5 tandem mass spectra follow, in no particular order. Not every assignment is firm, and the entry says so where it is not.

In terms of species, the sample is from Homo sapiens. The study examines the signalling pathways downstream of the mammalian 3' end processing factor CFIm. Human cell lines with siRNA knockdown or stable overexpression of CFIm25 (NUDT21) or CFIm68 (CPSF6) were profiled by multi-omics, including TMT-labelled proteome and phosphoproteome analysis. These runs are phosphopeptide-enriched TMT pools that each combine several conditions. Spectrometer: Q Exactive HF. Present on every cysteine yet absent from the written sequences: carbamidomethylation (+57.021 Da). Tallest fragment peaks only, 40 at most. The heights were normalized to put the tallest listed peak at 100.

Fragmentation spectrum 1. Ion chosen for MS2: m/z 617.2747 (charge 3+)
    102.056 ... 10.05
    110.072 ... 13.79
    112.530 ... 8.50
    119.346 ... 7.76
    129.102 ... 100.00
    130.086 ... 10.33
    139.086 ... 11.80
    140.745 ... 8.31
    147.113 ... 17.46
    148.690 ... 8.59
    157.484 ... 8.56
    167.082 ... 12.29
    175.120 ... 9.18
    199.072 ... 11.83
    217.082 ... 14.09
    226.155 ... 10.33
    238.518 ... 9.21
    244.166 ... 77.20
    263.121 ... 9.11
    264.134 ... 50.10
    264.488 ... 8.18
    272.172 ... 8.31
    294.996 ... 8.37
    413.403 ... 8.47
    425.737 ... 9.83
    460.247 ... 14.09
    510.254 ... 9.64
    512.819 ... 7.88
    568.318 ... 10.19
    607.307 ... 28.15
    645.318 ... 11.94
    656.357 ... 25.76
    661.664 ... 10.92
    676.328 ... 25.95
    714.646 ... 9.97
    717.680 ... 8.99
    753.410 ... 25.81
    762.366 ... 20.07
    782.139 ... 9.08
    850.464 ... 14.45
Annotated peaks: none
Candidates: unidentified
Measured neutral mass: 1848.802 Da

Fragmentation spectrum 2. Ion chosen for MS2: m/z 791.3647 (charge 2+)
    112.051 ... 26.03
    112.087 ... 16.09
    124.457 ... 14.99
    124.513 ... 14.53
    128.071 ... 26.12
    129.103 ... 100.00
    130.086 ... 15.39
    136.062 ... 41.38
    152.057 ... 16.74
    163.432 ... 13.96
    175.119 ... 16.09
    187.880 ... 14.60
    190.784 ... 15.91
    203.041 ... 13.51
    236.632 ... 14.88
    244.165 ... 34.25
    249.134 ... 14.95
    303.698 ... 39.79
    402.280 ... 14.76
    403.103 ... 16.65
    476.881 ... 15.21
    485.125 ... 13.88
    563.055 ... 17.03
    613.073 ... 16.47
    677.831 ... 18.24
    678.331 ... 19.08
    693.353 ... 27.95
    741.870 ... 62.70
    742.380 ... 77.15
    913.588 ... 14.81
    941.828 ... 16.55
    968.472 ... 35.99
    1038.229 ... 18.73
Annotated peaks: none
Candidates: no confident match
Measured neutral mass: 1580.715 Da

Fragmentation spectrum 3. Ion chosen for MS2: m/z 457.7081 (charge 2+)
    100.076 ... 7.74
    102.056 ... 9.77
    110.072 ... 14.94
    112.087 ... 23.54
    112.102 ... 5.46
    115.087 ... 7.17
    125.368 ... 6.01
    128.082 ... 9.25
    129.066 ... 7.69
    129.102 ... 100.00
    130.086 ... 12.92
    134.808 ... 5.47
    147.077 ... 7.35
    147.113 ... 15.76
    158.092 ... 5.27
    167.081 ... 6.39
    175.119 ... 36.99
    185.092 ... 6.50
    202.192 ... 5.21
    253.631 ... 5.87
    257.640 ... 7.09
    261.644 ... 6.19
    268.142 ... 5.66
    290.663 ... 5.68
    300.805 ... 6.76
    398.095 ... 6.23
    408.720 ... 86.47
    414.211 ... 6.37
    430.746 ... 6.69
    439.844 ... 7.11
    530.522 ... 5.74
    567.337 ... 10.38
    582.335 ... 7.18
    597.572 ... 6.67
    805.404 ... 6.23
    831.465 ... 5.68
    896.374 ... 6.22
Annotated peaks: none
Candidates: unknown
Measured neutral mass: 913.402 Da

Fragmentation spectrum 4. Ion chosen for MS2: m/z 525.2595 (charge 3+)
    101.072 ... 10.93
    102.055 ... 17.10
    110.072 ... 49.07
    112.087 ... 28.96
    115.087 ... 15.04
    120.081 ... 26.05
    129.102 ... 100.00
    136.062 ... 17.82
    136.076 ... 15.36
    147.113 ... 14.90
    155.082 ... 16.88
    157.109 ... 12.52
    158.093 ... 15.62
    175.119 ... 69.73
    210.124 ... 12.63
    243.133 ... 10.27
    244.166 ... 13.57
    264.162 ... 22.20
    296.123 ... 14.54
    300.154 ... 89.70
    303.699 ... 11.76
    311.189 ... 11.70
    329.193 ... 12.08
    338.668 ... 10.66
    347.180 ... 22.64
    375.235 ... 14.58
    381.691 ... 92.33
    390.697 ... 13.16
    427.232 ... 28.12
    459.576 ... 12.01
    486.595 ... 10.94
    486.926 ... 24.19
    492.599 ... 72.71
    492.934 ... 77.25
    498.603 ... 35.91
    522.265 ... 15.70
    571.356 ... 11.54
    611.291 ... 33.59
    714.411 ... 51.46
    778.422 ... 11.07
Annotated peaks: none
Candidates: unknown
Measured neutral mass: 1572.757 Da

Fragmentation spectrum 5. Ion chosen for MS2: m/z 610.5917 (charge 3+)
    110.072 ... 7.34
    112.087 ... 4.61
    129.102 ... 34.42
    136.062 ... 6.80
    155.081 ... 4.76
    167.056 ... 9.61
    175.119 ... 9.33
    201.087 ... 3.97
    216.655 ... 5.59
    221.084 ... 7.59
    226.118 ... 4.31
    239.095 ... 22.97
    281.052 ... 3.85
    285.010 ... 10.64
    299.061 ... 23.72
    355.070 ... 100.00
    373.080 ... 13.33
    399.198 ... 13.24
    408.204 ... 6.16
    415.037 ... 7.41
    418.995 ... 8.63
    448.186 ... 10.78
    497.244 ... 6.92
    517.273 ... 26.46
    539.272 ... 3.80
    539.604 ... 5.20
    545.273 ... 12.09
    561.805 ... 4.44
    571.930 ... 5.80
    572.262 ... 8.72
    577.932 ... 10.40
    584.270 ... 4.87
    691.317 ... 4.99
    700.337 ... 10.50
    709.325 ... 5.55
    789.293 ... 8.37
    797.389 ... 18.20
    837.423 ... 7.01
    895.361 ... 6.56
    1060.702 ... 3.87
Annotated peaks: none
Candidates: no reliable match
Measured neutral mass: 1828.753 Da